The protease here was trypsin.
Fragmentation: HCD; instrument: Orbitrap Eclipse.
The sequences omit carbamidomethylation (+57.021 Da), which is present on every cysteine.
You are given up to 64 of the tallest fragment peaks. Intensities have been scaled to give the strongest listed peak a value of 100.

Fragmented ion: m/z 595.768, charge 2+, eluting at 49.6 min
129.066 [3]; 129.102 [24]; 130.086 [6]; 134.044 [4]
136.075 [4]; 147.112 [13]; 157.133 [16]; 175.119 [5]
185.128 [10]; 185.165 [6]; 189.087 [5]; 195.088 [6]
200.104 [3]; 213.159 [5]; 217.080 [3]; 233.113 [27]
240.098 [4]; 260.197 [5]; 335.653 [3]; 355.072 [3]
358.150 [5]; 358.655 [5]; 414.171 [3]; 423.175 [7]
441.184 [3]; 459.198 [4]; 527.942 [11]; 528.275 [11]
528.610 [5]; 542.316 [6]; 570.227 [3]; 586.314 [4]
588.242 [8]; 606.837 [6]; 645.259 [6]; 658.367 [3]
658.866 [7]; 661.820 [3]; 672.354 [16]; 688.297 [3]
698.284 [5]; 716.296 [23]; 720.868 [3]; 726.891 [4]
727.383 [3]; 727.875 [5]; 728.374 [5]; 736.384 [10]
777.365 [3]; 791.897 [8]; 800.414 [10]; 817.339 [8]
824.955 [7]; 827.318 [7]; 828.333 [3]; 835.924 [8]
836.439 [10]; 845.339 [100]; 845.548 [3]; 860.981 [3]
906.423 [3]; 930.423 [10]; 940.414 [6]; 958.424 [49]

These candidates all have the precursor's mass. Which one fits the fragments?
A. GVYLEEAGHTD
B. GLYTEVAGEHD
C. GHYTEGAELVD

C (GHYTEGAELVD).

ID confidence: 0.99
Explained peaks: internal GA = 129.066, y1+ = 134.044, Imm-Y = 136.075, internal LV-CO = 185.165, b2+ = 195.088, internal LV = 213.159, y2+ = 233.113, b3+ = 358.150, b7++ = 358.655, b8-H2O++ = 414.171, b8++ = 423.175, b4-H2O+ = 441.184, b4+ = 459.198, b5-H2O+ = 570.227, b5+ = 588.242, b6+ = 645.259, b7-H2O+ = 698.284, b7+ = 716.296, b8+ = 845.339, a9+ = 930.423, b9-H2O+ = 940.414, b9+ = 958.424